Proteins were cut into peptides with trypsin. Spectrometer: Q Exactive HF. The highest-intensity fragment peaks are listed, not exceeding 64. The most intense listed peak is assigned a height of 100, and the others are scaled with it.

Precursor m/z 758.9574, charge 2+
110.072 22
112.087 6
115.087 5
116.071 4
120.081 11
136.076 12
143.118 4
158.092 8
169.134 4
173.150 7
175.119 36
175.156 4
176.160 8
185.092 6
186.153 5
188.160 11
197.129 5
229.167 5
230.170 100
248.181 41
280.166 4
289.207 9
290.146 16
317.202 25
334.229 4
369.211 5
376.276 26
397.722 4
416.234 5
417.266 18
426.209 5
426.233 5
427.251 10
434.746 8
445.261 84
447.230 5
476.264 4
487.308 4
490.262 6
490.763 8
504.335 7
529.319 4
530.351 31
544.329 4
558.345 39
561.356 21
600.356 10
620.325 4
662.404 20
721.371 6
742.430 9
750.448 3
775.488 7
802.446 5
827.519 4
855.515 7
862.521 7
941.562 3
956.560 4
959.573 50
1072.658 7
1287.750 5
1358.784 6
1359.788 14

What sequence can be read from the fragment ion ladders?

Charge 2+ and m/z 758.9574 put the neutral mass of the precursor at 1515.900 Da.

Take water plus a proton (19.018) as the start and read the y series from the C-terminus:
y1 376.276: +357.258 = K(+229.16)
y2 504.335: +128.059 = Q
y3 561.356: +57.021 = G
y4 662.404: +101.048 = T
y5 775.488: +113.084 = L/I
y6 862.521: +87.033 = S
y7 959.573: +97.052 = P
y8 1072.658: +113.085 = L/I
The whole peptide (MH+) lies 444.25 above the last y ion, matching possibly N + T, or Q + S, after taking off the terminal +229.16 (order not shown)

We read the b series from the N-terminus, starting from a proton (1.007):
b1 317.202: +316.195 = S with the terminal +229.16
b2 445.261: +128.059 = Q
b3 558.345: +113.084 = L/I
b5 742.430: +184.085 = possibly P + S (order not shown)
b6 855.515: +113.085 = L/I
b7 956.560: +101.045 = T
From the last b ion up to MH+ less water: 542.34 = unidentified residues

The spectrum is assigned to [TMT6plex]-SQLPSLTGQK[TMT6plex], calculated mass 1515.903 Da. Telling L from I takes more than these masses.

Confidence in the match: 99%
Identified fragments:
| m/z | ion |
|---|---|
| 230.170 | tag ion |
| 445.261 | b2 |
| 959.573 | y7 |
| 558.345 | b3 |
| 530.351 | a3 |
| 376.276 | y1 |
| 317.202 | b1 |
| 561.356 | y3 |
| 662.404 | y4 |
| 417.266 | a2 |
| 427.251 | b2-H2O |
| 289.207 | a1 |
| 742.430 | b5 |
| 775.488 | y5 |
| 1072.658 | y8 |
| 504.335 | y2 |
| 855.515 | b6 |
| 862.521 | y6 |
| 185.092 | PS internal |
| 426.233 | QLPS internal |
| 544.329 | y3-NH3 |
| 487.308 | y2-NH3 |
| 827.519 | a6 |
| 956.560 | b7 |
| 941.562 | y7-H2O |
| 750.448 | prec-NH3^2 |